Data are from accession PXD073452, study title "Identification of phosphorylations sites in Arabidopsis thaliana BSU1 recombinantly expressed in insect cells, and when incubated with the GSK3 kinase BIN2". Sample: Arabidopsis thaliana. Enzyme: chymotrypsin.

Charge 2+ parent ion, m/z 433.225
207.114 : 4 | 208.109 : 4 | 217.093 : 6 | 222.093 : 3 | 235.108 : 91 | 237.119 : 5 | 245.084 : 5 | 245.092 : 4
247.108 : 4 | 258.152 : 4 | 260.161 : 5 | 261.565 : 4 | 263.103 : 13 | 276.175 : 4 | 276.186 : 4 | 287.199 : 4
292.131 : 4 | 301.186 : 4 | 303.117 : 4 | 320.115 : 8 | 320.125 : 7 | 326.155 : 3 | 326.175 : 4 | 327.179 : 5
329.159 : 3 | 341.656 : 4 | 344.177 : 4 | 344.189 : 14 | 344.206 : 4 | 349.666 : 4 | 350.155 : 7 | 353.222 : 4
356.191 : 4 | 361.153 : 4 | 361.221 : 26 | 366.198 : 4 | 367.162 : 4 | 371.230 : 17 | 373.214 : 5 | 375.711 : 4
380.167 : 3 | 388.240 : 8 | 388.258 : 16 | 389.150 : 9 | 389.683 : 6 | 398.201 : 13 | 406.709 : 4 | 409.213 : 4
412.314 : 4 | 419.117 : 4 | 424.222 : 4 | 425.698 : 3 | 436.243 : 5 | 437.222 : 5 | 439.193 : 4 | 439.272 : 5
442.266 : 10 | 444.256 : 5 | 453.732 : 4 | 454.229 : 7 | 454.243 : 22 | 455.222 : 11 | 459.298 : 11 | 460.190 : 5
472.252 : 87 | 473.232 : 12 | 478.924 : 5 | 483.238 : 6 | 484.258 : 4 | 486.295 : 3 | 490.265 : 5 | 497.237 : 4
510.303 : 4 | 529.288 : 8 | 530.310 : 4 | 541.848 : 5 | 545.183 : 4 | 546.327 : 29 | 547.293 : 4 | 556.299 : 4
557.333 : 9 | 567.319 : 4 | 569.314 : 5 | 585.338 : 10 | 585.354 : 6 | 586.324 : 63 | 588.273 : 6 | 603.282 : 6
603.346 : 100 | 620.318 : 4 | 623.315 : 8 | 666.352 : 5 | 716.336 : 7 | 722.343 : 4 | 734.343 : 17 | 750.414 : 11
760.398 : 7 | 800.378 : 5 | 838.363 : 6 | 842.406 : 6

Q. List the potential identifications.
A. DFGSAKQL
Match probability: 0.99

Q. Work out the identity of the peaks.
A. 235.11 [a2]; 245.09 [b2-H2O]; 260.16 [y2]; 263.10 [b2]; 292.13 [a3]; 320.13 [b3]; 371.23 [y3-NH3]; 375.71 [y7^2]; 388.26 [y3]; 389.15 [b4-H2O]; 424.22 [parent-H2O^2]; 442.27 [y4-NH3]; 459.30 [y4]; 460.19 [b5-H2O]; 546.33 [y5]; 585.34 [y6-H2O]; 586.32 [y6-NH3]; 588.27 [b6-H2O]; 603.35 [y6]; 716.34 [b7-H2O]; 734.34 [b7]; 750.41 [y7]

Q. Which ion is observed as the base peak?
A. The ion observed at m/z 603.346 is y6. It represents the last 6 residues (GSAKQL), charge 1+.

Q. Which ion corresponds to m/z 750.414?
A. Ion y7 is the peak at m/z 750.414: the last 7 residues (FGSAKQL), charge 1+.